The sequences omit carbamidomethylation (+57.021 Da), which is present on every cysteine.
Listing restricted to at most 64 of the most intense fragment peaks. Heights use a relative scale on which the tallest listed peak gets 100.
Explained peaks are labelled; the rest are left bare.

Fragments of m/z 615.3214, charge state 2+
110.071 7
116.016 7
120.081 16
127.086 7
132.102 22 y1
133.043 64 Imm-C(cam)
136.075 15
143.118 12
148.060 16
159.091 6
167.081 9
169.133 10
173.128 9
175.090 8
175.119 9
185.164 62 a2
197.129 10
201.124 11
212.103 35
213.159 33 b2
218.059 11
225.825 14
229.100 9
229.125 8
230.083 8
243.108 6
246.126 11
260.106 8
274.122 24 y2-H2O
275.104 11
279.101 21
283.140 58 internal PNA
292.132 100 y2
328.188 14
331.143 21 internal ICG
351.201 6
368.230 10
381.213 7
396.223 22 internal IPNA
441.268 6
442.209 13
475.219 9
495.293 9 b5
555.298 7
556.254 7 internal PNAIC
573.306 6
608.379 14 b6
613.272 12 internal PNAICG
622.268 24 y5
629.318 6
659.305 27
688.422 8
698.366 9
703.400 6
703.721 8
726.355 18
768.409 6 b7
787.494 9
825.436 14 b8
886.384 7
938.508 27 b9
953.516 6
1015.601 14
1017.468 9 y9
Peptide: VIPNAICGICL
Match probability: 0.99
Alternatives: none
Mods: only the fixed ones
Elemental formula: C53H92N14O15S2
Monoisotopic mass: 1228.6308 Da
Precursor mass error: -2.1 ppm
Intensity explained: 52%
Protein match: PHD finger protein 10 (PHF10, Q8WUB8)
Position in protein: 374-384
Species: Homo sapiens
Neutral mass: 1228.628 Da
Residues whose order the peaks leave open: V1-I2, P3-A5

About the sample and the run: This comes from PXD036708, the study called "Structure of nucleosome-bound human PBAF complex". The sample was taken from Homo sapiens. Conditions of this sample: strain: Expi293F; material: purified recombinant PBAF complex bound to acetylated nucleosome; treatment: DSS cross-linking with ADP-BeF3. Digestion was done with trypsin. Recorded with HCD fragmentation (instrument: Q Exactive).